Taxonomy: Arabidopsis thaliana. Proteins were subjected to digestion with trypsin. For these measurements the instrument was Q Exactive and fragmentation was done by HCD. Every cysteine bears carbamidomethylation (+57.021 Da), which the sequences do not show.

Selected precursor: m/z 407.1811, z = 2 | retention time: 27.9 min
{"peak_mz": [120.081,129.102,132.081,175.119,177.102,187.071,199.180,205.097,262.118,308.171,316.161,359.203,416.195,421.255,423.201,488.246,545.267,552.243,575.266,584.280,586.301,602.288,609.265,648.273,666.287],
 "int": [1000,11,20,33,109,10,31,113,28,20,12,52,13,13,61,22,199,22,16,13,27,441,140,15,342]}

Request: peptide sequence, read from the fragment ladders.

The precursor has m/z 407.1811 and charge 2+, which gives a neutral mass of 812.348 Da.

The y ladder begins at 19.018 (water plus a proton) and is read from the C-terminus:
y1 175.119: +156.101 = R
y3 423.201: +248.082 = a gap that may be M(+15.99) + T (this step gives no order)
y4 552.243: +129.042 = E
y5 609.265: +57.022 = G
y6 666.287: +57.022 = G
Taking the last y ion from MH+ leaves 147.07 = F

Start at 1.007 (a proton) and follow the b series from the N-terminus:
b2 205.097: +204.090 = a gap that may be F + G (this step gives no order)
b3 262.118: +57.021 = G

These singly charged ions give only part of the sequence: FGGE[248.082 Da]R.

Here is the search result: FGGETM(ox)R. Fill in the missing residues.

248.082: TM(ox), 248.083 by calculation
The peptide's calculated mass is 812.349 Da.

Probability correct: 0.99
Fragment ions: y1 = 175.119, y3 = 423.201, y4 = 552.243, y5 = 609.265, y6 = 666.287, b2 = 205.097, b3 = 262.118, y3-CH4SO = 359.203, y4-CH4SO = 488.246, y5-CH4SO = 545.267, y6-CH4SO = 602.288, y6-H2O = 648.273, a2 = 177.102, internal-GE = 187.071, imm F = 120.081